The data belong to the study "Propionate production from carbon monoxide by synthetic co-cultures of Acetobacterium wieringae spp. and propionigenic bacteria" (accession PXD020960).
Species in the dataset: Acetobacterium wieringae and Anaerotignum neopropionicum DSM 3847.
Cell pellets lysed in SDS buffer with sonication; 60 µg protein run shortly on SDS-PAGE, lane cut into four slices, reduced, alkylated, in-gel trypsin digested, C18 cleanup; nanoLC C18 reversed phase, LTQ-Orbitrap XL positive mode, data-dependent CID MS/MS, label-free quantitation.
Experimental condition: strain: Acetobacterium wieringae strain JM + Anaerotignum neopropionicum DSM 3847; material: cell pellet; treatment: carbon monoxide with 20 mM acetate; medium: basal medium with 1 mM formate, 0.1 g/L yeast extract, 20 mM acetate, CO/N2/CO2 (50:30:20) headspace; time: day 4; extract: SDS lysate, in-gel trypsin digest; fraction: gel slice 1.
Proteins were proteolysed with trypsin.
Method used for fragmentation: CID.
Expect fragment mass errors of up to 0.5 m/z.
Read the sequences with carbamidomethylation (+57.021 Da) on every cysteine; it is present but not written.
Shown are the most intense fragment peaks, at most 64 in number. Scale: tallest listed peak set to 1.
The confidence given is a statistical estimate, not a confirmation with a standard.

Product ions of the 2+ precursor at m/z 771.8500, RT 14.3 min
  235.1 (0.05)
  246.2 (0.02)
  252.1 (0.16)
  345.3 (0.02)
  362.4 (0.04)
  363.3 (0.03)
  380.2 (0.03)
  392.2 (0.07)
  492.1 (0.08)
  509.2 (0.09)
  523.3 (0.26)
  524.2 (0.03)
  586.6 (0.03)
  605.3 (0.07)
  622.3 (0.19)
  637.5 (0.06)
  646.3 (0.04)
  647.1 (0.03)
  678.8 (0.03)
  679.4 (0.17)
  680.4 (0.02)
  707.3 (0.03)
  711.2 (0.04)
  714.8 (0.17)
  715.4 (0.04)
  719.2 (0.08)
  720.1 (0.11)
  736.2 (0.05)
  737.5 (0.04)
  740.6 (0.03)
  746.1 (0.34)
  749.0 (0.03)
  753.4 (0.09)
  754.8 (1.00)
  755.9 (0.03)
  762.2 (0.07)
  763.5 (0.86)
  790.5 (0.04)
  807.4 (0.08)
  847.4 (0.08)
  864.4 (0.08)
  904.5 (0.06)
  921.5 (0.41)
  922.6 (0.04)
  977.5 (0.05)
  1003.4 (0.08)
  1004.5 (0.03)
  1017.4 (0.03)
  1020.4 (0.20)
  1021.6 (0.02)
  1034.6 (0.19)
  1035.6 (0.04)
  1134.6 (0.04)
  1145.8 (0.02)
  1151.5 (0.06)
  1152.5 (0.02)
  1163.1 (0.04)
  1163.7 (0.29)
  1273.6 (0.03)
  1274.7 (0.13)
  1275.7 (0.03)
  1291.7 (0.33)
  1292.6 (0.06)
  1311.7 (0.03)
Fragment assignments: 392.2 = y3 +CGR | 523.3 = y4 +M | 679.4 = y6 +GV | 807.4 = y7 +Q | 1034.6 = y9 +IN | 1163.7 = y10 +E | 1291.7 = y11 +Q | 646.3 = y11²⁺ | 714.8 = y12²⁺ +H | 252.1 = b2 +NH | 380.2 = b3 +Q | 509.2 = b4 +E | 736.2 = b6 +IN | 864.4 = b7 +Q | 1020.4 = b9 +GV | 1151.5 = b10 +M | 1311.7 = b11 +C | 1017.4 = y9-NH3 | 1273.6 = y11-H2O | 1274.7 = y11-NH3 | 235.1 = b2-NH3 | 847.4 = b7-NH3 | 1003.4 = b9-NH3 | 1134.6 = b10-NH3 | 622.3 = y5 or b5 | 921.5 = y8 or b8 | 524.2 = y4+i | 680.4 = y6+i | 1004.5 = b9-NH3+i | 1021.6 = b9+i | 1035.6 = y9+i | 1152.5 = b10+i | 1275.7 = y11-NH3+i | 1292.6 = y11+i
Ranked matches:
1. NHQEINQGVMCGR 0.99
Monoisotopic mass: 1541.6827 Da
Mass error: +1.8 ppm
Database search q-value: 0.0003
Observed mass: 1541.685 Da
Residues the ladder does not order: I5-N6, G8-V9, G12-R13